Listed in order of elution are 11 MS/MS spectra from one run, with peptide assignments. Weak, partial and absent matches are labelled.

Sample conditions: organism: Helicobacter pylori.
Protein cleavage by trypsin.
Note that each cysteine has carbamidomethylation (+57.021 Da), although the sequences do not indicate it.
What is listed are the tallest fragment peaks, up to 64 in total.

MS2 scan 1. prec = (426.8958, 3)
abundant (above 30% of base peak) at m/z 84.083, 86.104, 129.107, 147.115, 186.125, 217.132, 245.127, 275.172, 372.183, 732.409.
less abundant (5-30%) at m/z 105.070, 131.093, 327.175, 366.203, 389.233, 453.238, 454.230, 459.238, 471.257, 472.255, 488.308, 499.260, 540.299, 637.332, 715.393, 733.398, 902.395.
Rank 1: none found

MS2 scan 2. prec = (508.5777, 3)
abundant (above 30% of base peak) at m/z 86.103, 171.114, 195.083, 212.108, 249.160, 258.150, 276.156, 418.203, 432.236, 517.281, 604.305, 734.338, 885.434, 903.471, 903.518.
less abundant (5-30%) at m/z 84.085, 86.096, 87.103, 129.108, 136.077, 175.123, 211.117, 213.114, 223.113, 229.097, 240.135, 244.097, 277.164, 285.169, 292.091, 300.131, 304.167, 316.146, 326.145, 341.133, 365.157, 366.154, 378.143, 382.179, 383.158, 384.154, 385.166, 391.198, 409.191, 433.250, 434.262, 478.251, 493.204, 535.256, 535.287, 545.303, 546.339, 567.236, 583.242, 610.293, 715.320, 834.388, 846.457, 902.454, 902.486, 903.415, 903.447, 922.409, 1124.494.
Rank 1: IYNPDSTESVNER (confidence 55%); or IYNPNSTESVNER with an M+1 precursor (confidence 25%); or other (confidence 20%)
Another sequence also explains some of the peaks.
Fragment assignments for the first candidate:
| m/z | ion |
|---|---|
| 304.167 | y2 |
| 418.203 | y3 |
| 517.281 | y4 |
| 604.305 | y5 |
| 834.388 | y7 |
| 391.198 | b3 |
| 409.191 | y7-17^2 |
| 903.415 | y8-18 |
| 249.160 | a2 |
| 86.096 | imm L/I |
| 136.077 | imm Y |

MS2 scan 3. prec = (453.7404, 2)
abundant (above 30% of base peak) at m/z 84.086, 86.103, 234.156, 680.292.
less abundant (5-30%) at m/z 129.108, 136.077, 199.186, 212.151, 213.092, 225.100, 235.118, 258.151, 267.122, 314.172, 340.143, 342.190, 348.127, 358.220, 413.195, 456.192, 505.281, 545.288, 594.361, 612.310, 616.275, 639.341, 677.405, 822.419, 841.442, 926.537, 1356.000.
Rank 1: none found

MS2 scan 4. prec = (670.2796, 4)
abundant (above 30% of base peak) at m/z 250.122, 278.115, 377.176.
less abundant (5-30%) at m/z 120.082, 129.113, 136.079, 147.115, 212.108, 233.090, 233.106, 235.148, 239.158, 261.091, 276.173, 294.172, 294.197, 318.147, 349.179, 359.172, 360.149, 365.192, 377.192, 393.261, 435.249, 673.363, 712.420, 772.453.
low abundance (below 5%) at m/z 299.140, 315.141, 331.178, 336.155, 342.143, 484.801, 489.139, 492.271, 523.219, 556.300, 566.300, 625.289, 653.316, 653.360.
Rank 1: unknown

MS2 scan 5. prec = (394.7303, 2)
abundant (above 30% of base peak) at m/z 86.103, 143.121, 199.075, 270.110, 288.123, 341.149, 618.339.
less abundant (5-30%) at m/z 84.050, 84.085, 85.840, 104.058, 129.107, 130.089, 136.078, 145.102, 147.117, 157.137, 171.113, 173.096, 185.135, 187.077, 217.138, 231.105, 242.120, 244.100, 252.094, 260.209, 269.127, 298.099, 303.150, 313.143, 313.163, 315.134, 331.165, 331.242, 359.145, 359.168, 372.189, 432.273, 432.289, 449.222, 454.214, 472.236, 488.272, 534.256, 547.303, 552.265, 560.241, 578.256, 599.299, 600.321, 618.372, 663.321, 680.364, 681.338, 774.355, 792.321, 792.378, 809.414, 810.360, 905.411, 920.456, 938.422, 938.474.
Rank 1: GLADTALK (confidence 55%); or other (confidence 45%)
Fragment assignments:
| m/z | ion |
|---|---|
| 432.289 | y4 |
| 547.303 | y5 |
| 618.339 | y6 |
| 171.113 | b2 |

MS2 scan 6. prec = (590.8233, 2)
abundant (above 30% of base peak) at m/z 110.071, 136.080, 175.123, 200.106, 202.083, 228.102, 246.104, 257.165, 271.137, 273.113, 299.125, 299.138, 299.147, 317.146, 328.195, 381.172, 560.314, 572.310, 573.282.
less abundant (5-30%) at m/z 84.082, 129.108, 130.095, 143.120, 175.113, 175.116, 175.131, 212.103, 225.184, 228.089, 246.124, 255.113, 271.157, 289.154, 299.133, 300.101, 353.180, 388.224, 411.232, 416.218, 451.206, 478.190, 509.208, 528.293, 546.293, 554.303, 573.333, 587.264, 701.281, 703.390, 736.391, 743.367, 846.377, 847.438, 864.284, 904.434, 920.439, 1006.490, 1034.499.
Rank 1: not identified

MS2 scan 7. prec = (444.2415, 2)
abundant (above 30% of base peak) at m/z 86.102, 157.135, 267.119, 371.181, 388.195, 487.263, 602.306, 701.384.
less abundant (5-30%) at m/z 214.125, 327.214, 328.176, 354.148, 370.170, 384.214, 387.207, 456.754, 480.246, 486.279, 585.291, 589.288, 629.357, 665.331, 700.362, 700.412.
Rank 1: unidentified

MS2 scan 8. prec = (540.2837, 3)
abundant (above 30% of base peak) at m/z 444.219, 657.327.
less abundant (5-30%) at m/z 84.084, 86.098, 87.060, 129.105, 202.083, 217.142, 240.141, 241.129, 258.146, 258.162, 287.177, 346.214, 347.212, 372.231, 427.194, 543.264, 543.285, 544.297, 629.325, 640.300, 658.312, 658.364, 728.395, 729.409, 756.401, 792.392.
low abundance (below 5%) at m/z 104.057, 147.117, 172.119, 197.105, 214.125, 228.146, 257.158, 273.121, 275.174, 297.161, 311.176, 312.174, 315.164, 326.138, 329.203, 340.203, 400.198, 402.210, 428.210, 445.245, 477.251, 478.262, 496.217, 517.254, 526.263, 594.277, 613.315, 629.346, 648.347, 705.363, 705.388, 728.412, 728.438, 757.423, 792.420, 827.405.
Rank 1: TRADVNVASGGLMAQK with an M+1 precursor (confidence 90%)
Bonds covered: 7 of 15
Fragment assignments:
| m/z | ion |
|---|---|
| 275.174 | y2 |
| 346.214 | y3 |
| 477.251 | y4 |
| 444.219 | b4 |
| 543.285 | b5 |
| 657.327 | b6 |
| 756.401 | b7 |
| 258.146 | y2-17 |
| 241.129 | b2-17 |
| 427.194 | b4-17 |
| 526.263 | b5-17 |
| 640.300 | b6-17 |
| 202.083 | internal SGG |
| 228.146 | internal RA |
| 273.121 | internal ASGG |
| 86.098 | imm L/I |

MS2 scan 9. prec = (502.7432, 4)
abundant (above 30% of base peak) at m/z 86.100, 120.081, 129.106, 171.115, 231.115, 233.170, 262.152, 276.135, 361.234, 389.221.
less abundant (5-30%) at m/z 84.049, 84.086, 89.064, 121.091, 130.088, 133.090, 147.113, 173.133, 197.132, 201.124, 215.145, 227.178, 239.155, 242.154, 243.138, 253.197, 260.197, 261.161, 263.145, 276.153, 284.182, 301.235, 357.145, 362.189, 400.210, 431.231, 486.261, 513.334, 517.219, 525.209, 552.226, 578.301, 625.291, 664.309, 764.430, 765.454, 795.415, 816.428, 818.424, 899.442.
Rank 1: no peptide assigned

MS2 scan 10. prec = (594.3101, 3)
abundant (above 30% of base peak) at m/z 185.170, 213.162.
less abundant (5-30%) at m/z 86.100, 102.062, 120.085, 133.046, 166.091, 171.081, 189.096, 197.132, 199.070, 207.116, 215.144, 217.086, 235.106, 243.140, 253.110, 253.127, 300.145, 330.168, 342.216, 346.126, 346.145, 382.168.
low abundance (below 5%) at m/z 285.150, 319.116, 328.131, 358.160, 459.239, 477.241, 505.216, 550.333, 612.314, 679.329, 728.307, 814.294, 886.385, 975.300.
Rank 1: no reliable match

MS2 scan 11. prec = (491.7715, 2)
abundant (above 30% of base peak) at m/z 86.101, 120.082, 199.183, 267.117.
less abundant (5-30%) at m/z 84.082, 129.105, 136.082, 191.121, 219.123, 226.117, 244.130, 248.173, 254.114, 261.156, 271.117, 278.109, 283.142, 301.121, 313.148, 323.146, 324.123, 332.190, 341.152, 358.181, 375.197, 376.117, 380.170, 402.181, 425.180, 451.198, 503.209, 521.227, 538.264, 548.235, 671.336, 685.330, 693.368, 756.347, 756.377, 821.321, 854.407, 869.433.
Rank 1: LIAFYNNK (confidence 90%)
Precursor error: +0.1 ppm; Bonds covered: 5 of 7
Fragment assignments:
| m/z | ion |
|---|---|
| 261.156 | y2 |
| 375.197 | y3 |
| 538.264 | y4 |
| 685.330 | y5 |
| 756.377 | y6 |
| 244.130 | y2-17 |
| 521.227 | y4-17 |
| 199.183 | a2 |
| 425.180 | internal FYN |
| 84.082 | imm K-17 |
| 120.082 | imm F |